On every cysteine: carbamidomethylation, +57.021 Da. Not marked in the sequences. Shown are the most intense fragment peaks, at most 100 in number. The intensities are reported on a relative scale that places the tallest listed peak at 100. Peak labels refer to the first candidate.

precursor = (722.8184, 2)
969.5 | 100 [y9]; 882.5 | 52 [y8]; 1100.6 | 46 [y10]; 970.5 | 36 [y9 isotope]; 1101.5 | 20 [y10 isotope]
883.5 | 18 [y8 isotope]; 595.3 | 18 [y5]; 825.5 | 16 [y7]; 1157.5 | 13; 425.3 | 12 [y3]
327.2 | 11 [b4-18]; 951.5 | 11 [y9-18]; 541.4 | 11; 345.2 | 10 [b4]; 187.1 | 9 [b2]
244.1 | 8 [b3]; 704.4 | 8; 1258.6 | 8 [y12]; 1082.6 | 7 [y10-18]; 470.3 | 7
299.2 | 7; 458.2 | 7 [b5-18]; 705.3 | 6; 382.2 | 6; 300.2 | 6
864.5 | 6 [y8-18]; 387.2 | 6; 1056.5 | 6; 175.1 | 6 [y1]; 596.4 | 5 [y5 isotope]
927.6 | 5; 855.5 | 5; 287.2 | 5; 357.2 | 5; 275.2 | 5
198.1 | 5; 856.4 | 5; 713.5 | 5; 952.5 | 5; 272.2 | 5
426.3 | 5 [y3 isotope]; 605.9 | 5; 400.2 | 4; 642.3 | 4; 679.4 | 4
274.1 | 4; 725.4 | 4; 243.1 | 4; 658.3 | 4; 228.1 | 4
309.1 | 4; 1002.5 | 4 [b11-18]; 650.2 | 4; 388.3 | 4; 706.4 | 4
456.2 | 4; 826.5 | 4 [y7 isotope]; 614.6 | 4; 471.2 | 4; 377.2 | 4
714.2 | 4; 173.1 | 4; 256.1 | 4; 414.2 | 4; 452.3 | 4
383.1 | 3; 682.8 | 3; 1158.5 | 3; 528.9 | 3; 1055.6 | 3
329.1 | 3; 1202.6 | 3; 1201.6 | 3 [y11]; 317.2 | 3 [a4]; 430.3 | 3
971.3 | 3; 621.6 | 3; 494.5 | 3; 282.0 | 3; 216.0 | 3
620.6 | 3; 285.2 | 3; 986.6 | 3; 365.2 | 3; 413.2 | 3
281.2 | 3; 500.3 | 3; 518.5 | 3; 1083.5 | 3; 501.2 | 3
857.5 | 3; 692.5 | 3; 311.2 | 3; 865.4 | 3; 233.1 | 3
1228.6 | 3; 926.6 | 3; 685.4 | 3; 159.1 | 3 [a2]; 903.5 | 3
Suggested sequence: ADGTMSGTEGLSYR
Reliability: strong
PTMs: none; Chemical formula: C58H93N17O24S; Monoisotopic mass: 1443.6300 Da; Share of listed intensity explained: 58%; Measured neutral mass: 1443.622 Da

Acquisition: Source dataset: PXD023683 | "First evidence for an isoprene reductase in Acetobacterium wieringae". Sample conditions: organism: enrichment culture (Acetobacterium wieringae and Comamonas sp.); material: cells; medium: H2/bicarbonate minimal medium; treatment: isoprene; time: 10 days. Proteins were cut into peptides with trypsin. Mass spectrometer Orbitrap Fusion Lumos, fragmentation HCD. Fragments were measured at unit resolution, so match them within 0.5 m/z.